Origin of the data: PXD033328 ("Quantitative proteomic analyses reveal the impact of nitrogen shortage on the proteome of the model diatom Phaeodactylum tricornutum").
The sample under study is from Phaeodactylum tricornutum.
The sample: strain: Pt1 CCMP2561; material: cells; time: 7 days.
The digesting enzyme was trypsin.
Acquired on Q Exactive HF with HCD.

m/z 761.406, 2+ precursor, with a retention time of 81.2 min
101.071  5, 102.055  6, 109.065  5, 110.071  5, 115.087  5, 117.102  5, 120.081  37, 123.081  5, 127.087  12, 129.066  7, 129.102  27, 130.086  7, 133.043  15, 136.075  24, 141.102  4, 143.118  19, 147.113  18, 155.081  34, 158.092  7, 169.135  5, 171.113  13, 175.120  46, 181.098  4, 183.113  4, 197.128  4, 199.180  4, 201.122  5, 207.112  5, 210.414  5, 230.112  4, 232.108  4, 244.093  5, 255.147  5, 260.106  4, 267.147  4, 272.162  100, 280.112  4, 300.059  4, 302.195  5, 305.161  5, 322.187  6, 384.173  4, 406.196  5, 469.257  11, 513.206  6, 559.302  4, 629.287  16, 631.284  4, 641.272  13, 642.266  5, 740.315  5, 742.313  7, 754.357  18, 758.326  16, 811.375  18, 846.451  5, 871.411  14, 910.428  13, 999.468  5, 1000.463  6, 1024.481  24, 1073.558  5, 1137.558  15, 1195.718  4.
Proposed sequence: M(+15.99)VHEQLGVNILPGV
Certainty: confident, 99%
Also possible: none close
Theoretical neutral mass: 1520.8021 Da
Share of listed intensity explained: 34%
Bonds covered: 9 of 13
Precursor neutral mass: 1520.797 Da
Termini: one end was not made by the enzyme
Order not fixed by the main ion series: M1-H3, P12-V14
Fragment assignments:
272.16,y_3
384.17,b_3
513.21,b_4
641.27,b_5
754.36,b_6
811.38,b_7
406.20,b_7++
910.43,b_8
1024.48,b_9
1137.56,b_10
183.11,b_2-CH4SO
846.45,b_8-CH4SO
101.07,immonium Q
102.06,immonium E
110.07,immonium H